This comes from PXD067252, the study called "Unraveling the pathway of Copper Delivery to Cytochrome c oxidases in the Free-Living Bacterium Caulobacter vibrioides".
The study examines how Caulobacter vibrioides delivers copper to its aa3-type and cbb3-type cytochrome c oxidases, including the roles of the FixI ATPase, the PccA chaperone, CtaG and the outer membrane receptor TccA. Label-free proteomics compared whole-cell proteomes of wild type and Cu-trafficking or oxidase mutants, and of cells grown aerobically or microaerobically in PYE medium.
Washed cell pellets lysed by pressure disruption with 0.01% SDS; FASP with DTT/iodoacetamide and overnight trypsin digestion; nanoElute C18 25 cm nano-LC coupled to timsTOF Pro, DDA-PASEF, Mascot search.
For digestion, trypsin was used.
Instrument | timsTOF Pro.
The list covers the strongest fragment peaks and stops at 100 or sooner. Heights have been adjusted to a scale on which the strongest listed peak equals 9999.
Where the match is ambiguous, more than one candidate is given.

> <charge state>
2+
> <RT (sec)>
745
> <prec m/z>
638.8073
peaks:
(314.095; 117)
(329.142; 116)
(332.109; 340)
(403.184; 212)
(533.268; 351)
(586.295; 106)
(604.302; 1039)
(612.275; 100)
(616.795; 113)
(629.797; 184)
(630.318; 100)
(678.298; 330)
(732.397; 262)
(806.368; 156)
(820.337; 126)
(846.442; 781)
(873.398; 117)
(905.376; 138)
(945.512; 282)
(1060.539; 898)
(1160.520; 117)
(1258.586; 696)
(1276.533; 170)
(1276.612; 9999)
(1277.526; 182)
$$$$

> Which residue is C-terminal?
That is arginine (R).

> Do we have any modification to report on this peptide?
None to report.

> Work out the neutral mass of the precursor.
1275.600 Da; that is (m/z − 1.00728) times 2.

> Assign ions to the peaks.
- 533.268: y5
- 604.302: y6 +A
- 732.397: y7 +K
- 846.442: y8 +N
- 945.512: y9 +V
- 1060.539: y10 +D
- 332.109: b3 +SED
- 873.398: b8
- 586.295: y6-H2O
- 314.095: b3-H2O
- 1276.612: precursor

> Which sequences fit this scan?
SEDVNKAETAGR
Probability correct: 99%